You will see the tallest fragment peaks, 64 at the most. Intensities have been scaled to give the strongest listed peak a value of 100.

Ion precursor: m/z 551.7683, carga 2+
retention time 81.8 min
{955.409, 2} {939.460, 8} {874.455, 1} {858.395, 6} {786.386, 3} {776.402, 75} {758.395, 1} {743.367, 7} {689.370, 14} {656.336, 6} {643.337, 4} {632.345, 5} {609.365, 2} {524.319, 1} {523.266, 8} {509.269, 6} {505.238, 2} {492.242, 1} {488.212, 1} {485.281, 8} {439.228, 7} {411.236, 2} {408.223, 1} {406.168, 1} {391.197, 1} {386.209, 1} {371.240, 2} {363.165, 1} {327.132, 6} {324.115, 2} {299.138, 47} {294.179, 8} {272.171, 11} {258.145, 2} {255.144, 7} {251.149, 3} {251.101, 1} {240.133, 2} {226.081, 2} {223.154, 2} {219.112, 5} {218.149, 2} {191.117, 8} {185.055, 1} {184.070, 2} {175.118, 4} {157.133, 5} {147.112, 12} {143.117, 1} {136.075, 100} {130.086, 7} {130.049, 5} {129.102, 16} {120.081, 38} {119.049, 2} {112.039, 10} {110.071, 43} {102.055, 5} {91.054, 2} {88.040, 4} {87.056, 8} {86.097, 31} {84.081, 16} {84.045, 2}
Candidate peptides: {"YYSGFNVPR": "high, 99%"}
Elemental formula: C52H71N13O14 | Calculated mass: 1101.5243 Da | Precursor error: -2.1 ppm | Matched intensity: 56% | Bonds covered: 8 of 8 | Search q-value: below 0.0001 | Taxon: Saccharomyces cerevisiae | Precursor neutral mass: 1101.522 Da
Fragment matches: 87.056: N immonium, 120.081: F immonium, 136.075: Y immonium, 175.118: y1, 251.101: int YS, 255.144: y2-NH3, 272.171: y2, 299.138: a2, 327.132: b2, 371.240: y3, 406.168: int SGFN, 485.281: y4, 632.345: y5, 689.370: y6, 758.395: y7-H2O, 776.402: y7, 939.460: y8

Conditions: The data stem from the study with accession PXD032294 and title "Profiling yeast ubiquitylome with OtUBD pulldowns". organism=Saccharomyces cerevisiae. Recorded for this sample: material: whole cell lysate, affinity pulldown eluate; medium: YPD; time: mid-exponential phase. Protease used: trypsin. Spectra from Q Exactive.